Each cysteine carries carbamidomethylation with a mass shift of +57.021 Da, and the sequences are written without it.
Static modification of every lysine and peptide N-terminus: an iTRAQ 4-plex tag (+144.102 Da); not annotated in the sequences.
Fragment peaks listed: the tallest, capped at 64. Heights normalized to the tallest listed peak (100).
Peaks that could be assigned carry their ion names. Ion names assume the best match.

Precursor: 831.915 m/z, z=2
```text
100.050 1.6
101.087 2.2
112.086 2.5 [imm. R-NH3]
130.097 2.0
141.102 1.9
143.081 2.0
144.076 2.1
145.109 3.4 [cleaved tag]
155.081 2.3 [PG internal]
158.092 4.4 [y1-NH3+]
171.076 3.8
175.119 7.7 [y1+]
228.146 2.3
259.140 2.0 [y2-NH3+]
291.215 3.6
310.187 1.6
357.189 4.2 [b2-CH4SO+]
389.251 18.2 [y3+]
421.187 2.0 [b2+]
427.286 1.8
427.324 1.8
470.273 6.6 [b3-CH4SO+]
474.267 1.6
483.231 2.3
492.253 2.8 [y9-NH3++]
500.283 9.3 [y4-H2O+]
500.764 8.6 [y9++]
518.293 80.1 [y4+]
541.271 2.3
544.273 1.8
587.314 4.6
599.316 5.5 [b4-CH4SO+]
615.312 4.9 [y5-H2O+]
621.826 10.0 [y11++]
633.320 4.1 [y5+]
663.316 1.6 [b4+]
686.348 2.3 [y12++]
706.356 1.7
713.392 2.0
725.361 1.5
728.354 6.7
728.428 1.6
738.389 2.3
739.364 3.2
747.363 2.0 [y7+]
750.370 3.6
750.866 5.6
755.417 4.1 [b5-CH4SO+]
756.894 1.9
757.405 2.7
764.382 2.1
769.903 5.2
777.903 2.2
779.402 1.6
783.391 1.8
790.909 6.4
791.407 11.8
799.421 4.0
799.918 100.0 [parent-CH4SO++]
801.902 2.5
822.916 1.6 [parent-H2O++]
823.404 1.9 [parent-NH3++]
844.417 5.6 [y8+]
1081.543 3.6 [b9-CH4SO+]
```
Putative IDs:
- M[Oxidation]ELERPGGN[Deamidated]EITR (firm)
Elemental formula: C65[13C]3H115N20[15N]O25S | Matched intensity: 73% | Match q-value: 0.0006 | Organism: Homo sapiens

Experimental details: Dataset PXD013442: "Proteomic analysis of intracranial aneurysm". Origin (species): Homo sapiens. Sample details: material: brain vessel tissue; groups in itraq mix: control and three intracranial aneurysm subgroups (pooled). Cleaved with trypsin. Instrument: LTQ Orbitrap; fragmentation: HCD.